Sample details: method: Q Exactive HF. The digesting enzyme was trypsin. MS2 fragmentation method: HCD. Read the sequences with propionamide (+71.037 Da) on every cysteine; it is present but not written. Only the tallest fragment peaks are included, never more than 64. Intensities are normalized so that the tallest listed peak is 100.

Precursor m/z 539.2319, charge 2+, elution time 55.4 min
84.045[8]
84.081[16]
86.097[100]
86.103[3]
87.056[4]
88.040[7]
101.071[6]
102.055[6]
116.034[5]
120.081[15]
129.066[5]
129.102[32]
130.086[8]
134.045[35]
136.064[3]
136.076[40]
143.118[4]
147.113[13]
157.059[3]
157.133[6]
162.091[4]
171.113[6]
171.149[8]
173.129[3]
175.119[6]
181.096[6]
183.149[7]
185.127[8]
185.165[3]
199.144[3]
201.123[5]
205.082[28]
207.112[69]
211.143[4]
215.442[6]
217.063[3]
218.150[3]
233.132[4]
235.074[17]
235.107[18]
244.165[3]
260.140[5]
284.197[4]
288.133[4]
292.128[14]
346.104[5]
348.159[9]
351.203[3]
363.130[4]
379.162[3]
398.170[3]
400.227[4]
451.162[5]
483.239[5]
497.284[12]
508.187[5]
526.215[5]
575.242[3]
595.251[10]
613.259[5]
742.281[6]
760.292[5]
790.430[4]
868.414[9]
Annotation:
134.045  y(1) +D
205.082  y(2) +A
235.107  b(2) +SF
398.170  b(3) +Y
613.259  b(5) +QS
760.292  b(6) +M(+15.99)
116.034  y(1)-H2O
595.251  b(5)-H2O
742.281  b(6)-H2O
207.112  a(2)
157.133  int(IA-CO)
185.127  int(IA)
217.063  int(SM(+15.99)-H2O)
235.074  int(SM(+15.99))
292.128  int(YQ)
348.159  int(SM(+15.99)I)
363.130  int(QSM(+15.99))
379.162  int(YQS)
84.045  imm Q-NH3
86.097  imm L/I
88.040  imm D
101.071  imm Q
120.081  imm F
136.076  imm Y
Call: SFYQSM(+15.99)IAD - confident
PTMs: oxidation on M6 | Calculated mass: 1076.4485 Da | Cleavages seen: 6 of 8 | Protein: Diphthine--ammonia ligase (PANT1444_LOCUS17932, A0A7S0HXW9) | Residues: 245-253 | Observed mass: 1076.449 Da